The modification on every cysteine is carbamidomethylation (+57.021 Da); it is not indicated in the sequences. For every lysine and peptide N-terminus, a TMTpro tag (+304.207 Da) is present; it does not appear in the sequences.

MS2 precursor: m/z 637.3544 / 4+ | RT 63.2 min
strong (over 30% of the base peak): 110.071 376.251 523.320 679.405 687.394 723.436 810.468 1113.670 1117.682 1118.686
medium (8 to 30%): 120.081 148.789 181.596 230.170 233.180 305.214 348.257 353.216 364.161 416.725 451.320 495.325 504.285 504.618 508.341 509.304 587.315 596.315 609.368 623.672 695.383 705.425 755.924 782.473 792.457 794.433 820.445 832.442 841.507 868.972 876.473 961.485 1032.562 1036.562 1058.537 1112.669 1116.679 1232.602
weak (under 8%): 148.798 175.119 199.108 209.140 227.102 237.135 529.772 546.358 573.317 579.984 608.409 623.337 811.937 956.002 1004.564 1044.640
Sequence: AFLSSPEHVNRPIN[+0.9840]GNGK
Est. probability: 0.98
Calculated mass: 2545.3898 Da
Mass error: -0.5 ppm
Cleavages seen: 13 of 17
Order not shown by the fragments: P6-E7, V9-R11, G15-N16
Peak assignments:
- 110.071: imm H
- 120.081: imm F
- 199.108: int. PE-CO
- 209.140: int. HV-CO
- 227.102: int. PE
- 237.135: int. HV
- 305.214: cleaved tag
- 348.257: a1
- 364.161: int. PEH
- 376.251: b1
- 451.320: y1
- 495.325: a2
- 504.285: y11+++
- 504.618: y11+++ isotope
- 508.341: y2
- 523.320: b2
- 587.315: b8++
- 608.409: a3
- 623.337: b14+++
- 623.672: b14+++ isotope
- 679.405: y4
- 687.394: y10++
- 705.425: b4-H2O
- 723.436: b4
- 755.924: y11++
- 782.473: a5
- 792.457: b5-H2O
- 794.433: y5
- 810.468: b5
- 811.937: b12-NH3++
- 820.445: b12++
- 868.972: y13++
- 956.002: y15++
- 1004.564: y7
- 1036.562: b7

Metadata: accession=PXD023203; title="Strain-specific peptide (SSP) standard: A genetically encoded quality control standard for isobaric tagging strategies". The sample is from Mus musculus. The peptides come from proteins digested with trypsin. Fragmentation was carried out by HCD, with Orbitrap Eclipse as the instrument.